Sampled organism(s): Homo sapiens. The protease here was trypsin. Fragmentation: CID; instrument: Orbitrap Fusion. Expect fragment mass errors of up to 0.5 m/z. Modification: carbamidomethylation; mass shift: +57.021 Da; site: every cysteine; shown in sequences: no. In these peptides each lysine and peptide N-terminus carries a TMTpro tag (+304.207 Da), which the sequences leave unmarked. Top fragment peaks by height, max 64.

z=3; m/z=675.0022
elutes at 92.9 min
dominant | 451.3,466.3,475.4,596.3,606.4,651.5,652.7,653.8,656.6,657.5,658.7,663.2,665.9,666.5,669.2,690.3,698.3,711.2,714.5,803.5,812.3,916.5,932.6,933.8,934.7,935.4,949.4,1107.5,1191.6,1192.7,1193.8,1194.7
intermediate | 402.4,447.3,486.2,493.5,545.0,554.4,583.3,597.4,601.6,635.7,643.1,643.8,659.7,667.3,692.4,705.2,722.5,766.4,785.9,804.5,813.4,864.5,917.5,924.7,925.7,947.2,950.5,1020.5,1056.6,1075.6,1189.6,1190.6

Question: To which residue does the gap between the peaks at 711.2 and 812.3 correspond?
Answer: The spacing comes out at 101.1. That corresponds to threonine (T), residue mass 101.0.

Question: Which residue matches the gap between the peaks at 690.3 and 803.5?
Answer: The gap is 113.2, which matches leucine or isoleucine (L/I), residue mass 113.1.

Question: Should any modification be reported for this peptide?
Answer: None.

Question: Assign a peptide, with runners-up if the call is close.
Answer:
1. QQELLSAHTDFCNR (very strong)

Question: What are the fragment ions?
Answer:
m/z 475.4: y7++
m/z 554.4: y9++
m/z 596.3: y4
m/z 606.4: b8++
m/z 669.2: precursor-H2O+++
m/z 690.3: b3
m/z 711.2: y5
m/z 714.5: b10++
m/z 803.5: b4
m/z 804.5: b4 isotope
m/z 812.3: y6
m/z 813.4: y6 isotope
m/z 916.5: b5
m/z 917.5: b5 isotope
m/z 949.4: y7
m/z 950.5: y7 isotope
m/z 1020.5: y8
m/z 1056.6: b7-H2O
m/z 1107.5: y9